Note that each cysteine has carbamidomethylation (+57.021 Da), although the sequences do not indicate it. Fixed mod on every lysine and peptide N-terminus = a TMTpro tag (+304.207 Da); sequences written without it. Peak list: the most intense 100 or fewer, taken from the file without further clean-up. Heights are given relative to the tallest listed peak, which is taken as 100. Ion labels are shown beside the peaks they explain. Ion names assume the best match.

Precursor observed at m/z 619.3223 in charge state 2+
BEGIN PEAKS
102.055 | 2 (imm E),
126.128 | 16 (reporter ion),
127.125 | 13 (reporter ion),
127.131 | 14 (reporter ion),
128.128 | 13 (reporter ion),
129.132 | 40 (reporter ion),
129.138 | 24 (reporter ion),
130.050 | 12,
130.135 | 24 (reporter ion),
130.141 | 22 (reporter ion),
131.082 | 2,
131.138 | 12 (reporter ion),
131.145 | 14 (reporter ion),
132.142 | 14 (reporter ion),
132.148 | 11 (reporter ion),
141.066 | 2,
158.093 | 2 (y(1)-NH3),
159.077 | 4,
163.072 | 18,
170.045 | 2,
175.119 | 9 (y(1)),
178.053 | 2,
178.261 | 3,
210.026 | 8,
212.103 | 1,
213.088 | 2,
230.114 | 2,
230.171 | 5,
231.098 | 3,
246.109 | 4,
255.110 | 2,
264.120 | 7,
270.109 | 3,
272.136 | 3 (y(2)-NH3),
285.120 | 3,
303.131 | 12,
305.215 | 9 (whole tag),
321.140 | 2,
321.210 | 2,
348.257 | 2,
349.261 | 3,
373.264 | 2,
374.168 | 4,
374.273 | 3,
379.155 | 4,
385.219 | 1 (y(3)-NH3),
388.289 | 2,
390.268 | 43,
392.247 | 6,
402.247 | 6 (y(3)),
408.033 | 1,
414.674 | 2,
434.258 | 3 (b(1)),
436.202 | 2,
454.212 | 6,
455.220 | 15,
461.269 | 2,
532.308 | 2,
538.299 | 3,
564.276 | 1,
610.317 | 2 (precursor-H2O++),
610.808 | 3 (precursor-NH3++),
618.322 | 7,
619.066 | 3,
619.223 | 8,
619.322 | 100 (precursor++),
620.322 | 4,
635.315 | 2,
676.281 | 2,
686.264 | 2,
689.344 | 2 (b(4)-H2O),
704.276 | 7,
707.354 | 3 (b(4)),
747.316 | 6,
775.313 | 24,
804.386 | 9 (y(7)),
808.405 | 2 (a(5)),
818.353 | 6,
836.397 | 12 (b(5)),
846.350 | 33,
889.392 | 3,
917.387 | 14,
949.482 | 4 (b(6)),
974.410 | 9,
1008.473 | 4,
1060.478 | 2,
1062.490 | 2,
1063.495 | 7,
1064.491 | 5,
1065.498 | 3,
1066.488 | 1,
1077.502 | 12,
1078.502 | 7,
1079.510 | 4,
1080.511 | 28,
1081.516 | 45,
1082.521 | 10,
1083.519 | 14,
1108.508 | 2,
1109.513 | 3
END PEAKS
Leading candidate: EGESELNR (prob. 0.90)
Modified residues: only the fixed ones | Molecular formula: C44[13C]7H85N13[15N]2O20 | Theoretical neutral mass: 1236.6271 Da | Precursor mass error: +2.4 ppm | Share of listed intensity explained: 45% | Bonds covered: 5 of 7 | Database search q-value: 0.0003 | Taxon: Mus musculus | Order not shown by the fragments: G2-S4

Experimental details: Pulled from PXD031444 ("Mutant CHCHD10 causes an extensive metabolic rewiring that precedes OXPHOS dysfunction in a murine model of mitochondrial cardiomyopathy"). The material is from Mus musculus. Recorded for this sample: material: heart. Proteins were proteolysed with trypsin. Note that the data were acquired on Orbitrap Fusion Lumos with HCD fragmentation.